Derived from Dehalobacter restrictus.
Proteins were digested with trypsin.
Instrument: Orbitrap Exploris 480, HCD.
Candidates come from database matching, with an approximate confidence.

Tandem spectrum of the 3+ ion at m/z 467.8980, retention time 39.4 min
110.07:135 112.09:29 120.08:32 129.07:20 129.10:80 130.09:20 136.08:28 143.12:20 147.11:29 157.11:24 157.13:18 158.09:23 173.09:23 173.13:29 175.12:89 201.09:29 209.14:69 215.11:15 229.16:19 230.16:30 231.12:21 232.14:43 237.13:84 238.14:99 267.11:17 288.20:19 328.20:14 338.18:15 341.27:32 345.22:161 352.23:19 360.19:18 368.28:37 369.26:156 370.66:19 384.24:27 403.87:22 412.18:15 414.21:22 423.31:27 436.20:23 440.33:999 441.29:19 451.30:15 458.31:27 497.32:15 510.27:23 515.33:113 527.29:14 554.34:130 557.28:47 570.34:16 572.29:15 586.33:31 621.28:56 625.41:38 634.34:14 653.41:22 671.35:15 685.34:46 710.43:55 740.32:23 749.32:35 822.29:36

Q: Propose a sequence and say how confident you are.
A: KHETEDM(ox)GILGR (99%)

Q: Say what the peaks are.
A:
* 175.12 = y1
* 232.14 = y2
* 345.22 = y3
* 458.31 = y4
* 515.33 = y5
* 740.32 = b6
* 370.66 = b6++
* 157.11 = y1-H2O
* 158.09 = y1-NH3
* 215.11 = y2-NH3
* 328.20 = y3-NH3
* 110.07 = immonium H
* 112.09 = immonium R-NH3
Likely also present: RQVIGVGAGQM(ox)NR, charge 3, m/z 467.92; its peaks: b3 384.24, y3 436.20, b4 497.32, b5 554.34, y5 621.28, b6 653.41, b7 710.43